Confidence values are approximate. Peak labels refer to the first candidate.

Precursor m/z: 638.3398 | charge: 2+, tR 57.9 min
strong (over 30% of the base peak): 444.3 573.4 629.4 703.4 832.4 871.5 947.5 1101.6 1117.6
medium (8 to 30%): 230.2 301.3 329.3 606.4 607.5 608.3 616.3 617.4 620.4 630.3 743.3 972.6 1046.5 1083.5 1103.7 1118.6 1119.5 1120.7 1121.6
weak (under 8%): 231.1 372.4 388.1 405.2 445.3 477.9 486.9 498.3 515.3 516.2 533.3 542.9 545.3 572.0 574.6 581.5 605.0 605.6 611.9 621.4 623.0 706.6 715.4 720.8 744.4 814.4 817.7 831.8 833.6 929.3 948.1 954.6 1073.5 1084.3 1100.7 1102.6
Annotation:
301.3	a1
329.3	b1
388.1	y3-NH3
405.2	y3
444.3	b2
445.3	b2 iso1
515.3	y4-H2O
516.2	y4-NH3
533.3	y4
545.3	a3
573.4	b3
629.4	prec-H2O(2+)
703.4	y6
743.3	b5
744.4	b5 iso1
814.4	y7-H2O
832.4	y7
833.6	y7 iso1
871.5	b6
947.5	y8
954.6	b7-H2O
972.6	b7
1083.5	b8-H2O
1084.3	b8-H2O iso1
1101.6	b8
1102.6	b8 iso1
Peptide call: (tmt)-VDEGLQTER [0.99]
Mods: a TMT 6/10/11-plex tag on the N-terminus | Molecular formula: C50[13C]4H91N14[15N]O20 | Calculated mass: 1274.6669 Da | Intensity explained: 61% | Backbone bonds with an ion: 7 of 8 | Source protein: Uncharacterized protein (PAPYR_6396, A0ABQ8UIH3) | Species: Paratrimastix pyriformis | Measured neutral mass: 1274.665 Da | Order taken from the database: G4-L5

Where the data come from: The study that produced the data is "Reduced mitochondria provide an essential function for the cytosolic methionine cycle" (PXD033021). The sample is from Paratrimastix pyriformis. Sample conditions: material: cells; tmt channels: differential centrifugation subcellular fractions (LOPIT). The digest was prepared with trypsin. For these measurements the instrument was Orbitrap Fusion and fragmentation was done by CID. Fragment m/z values are accurate only to about 0.5.